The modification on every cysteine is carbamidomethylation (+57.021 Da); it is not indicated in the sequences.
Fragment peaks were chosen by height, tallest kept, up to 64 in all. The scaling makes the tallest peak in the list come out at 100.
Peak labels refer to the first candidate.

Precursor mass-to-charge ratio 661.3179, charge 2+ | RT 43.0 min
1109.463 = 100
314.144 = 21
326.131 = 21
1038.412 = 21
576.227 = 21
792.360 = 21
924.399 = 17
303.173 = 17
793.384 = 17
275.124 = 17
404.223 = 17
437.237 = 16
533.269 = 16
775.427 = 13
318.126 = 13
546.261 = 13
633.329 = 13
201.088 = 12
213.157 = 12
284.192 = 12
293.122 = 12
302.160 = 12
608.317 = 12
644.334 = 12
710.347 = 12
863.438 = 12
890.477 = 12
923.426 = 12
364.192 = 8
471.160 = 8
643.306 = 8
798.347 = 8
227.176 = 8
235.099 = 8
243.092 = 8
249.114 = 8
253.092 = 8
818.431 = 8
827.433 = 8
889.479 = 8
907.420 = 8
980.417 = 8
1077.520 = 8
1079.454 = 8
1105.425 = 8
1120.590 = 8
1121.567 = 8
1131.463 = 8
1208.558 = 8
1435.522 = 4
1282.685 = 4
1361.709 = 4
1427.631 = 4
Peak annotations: 303.173 -> y3 +GAR | 404.223 -> y4 +T | 533.269 -> y5 +E | 792.360 -> y7 +MQ | 923.426 -> y8 +M | 1038.412 -> y9 +D | 1109.463 -> y10 +A | 1208.558 -> y11 +V | 213.157 -> b2 +LV | 284.192 -> b3 +A | 643.306 -> b6-H2O
Best candidate: LVADMMQETGAR [99%]
PTMs: none; Precursor mass error: +3.5 ppm; Explained intensity: 35%; Bond coverage: 8 of 11; Precursor neutral mass: 1320.621 Da; Stretches of unproven order: M6-Q7, G10-R12

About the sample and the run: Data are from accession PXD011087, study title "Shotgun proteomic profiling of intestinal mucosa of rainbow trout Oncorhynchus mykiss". Sample species: Oncorhynchus mykiss. Rainbow trout were bath-exposed to Yersinia ruckeri biotype 1 (CSF007-82) or biotype 2 (A7959-11), or mock-exposed to sterile broth, and the posterior intestinal mucosa was sampled to profile proteome changes. Pools of three fish form three biological replicates per group; these runs are the information-dependent acquisition runs at 3 days post exposure. Experimental condition: material: posterior intestinal mucosa; treatment: mock exposure (sterile tryptic soya broth); time: 3 days post exposure; extract: FASP tryptic digest. The proteins were cleaved with trypsin. The instrument was TripleTOF 5600.